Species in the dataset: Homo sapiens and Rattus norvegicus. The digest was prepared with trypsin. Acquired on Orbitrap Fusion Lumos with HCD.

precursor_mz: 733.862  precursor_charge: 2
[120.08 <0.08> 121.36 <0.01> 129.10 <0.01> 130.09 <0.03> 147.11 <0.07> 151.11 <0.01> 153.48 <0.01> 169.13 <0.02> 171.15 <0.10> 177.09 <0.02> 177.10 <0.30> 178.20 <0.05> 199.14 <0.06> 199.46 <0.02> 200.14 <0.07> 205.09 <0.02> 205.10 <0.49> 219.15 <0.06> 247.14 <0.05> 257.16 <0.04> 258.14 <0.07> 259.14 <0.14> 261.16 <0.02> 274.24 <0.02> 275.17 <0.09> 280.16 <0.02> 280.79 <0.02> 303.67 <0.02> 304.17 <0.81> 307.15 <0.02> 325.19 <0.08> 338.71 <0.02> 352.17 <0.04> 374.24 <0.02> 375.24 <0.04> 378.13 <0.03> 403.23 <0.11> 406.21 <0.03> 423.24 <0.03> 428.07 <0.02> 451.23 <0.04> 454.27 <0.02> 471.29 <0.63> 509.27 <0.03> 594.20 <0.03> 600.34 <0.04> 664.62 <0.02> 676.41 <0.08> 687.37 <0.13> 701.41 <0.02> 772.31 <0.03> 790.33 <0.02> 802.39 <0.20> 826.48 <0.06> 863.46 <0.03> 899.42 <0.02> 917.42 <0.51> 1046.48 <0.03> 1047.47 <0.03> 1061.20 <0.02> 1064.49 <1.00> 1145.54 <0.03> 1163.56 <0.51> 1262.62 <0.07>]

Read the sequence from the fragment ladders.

The 2+ precursor at m/z 733.862 corresponds to a neutral mass of 1465.709 Da.

y series, C-terminal end first, starting from the mass of water plus a proton (19.018):
y1 147.11: +128.09 = K
y2 275.17: +128.06 = Q
y3 374.24: +99.07 = V
y4 471.29: +97.05 = P
y5 600.34: +129.05 = E
y6 687.37: +87.03 = S
y7 802.39: +115.02 = D
y8 917.42: +115.03 = D
y9 1064.49: +147.07 = F
y10 1163.56: +99.07 = V
y11 1262.62: +99.06 = V
MH+ minus the last y ion: 204.10 = a gap consistent with F + G

b series (read from the N-terminus; start 1.007, a proton):
b2 205.10: +204.09 = a gap consistent with F + G
b3 304.17: +99.07 = V
b4 403.23: +99.06 = V

That gives <204.09>VVFDDSEPVQK; these steps do not settle the rest.

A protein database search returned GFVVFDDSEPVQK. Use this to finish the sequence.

204.09 = GF (calculated 204.090)
Whole peptide: calculated 1465.709 Da, measured 1465.709.

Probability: 0.99
Fragment matches:
120.08 → immonium F
129.10 → y1-H2O
130.09 → y1-NH3
147.11 → y1
171.15 → int VV-CO
177.10 → a2
199.14 → int VV
205.10 → b2
219.15 → int FV-CO
247.14 → int FV
257.16 → y2-H2O
258.14 → y2-NH3
275.17 → y2
304.17 → b3
325.19 → int PVQ
374.24 → y3
375.24 → a4
378.13 → int FDD
403.23 → b4
454.27 → y4-NH3
471.29 → y4
600.34 → y5
687.37 → y6
802.39 → y7
899.42 → y8-H2O
917.42 → y8
1046.48 → y9-H2O
1047.47 → y9-NH3
1064.49 → y9
1145.54 → y10-H2O
1163.56 → y10
1262.62 → y11